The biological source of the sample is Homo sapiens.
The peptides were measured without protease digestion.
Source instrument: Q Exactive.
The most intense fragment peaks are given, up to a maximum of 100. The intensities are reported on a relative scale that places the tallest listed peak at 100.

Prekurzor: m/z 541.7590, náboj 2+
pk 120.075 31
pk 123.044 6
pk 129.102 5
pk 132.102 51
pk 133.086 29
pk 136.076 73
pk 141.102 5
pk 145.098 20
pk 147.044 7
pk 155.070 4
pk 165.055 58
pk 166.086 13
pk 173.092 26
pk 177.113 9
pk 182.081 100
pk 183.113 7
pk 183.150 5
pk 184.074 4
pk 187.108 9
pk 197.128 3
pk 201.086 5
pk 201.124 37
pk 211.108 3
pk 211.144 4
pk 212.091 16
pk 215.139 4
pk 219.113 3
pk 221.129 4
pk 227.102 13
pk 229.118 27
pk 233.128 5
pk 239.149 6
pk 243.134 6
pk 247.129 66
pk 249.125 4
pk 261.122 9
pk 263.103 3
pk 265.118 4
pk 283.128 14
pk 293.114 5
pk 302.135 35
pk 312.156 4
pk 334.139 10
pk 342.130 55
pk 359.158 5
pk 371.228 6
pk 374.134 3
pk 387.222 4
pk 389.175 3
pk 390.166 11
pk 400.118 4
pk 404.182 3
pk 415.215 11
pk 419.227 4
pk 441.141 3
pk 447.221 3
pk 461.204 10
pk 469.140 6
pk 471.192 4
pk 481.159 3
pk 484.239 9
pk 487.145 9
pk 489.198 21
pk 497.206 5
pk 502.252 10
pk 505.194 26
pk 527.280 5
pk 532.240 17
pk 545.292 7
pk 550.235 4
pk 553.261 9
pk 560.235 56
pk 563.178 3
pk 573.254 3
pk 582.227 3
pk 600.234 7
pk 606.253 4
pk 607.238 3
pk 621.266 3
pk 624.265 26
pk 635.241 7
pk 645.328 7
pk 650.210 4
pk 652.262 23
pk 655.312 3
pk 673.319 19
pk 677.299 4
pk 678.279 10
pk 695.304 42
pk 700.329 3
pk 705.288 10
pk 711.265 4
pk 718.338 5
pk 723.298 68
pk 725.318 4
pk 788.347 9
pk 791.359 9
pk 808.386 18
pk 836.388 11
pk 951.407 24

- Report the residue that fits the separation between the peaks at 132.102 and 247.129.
  The match is aspartate (D): gap 115.027, residue mass 115.027.

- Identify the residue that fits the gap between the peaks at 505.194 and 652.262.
  The interval measures 147.068 and matches phenylalanine (F), residue mass 147.068.

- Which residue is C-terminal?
  L/I, that is, leucine or isoleucine.

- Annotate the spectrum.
  132.102: y1; 247.129: y2; 261.122: b2; 390.166: b3; 505.194: b4; 652.262: b5; 723.298: b6; 836.388: b7; 951.407: b8; 229.118: y2-H2O; 705.288: b6-H2O; 233.128: a2; 624.265: a5; 695.304: a6; 808.386: a7; 334.139: int. DFA; 342.130: int. PED; 447.221: int. DFAI; 489.198: int. PEDF; 560.235: int. PEDFA; 673.319: int. PEDFAI; 136.076: Imm-Y

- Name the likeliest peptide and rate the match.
  YPEDFAIDL [0.99]

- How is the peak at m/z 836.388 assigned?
  The peak at m/z 836.388 is the ion b7, which here means the first 7 residues (YPEDFAI), charge 1+.

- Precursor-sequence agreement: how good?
  m/z calculated: 541.7557. Resulting error: +6.1 ppm.

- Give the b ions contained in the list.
  b2, b3, b4, b5, b6, b7 and b8.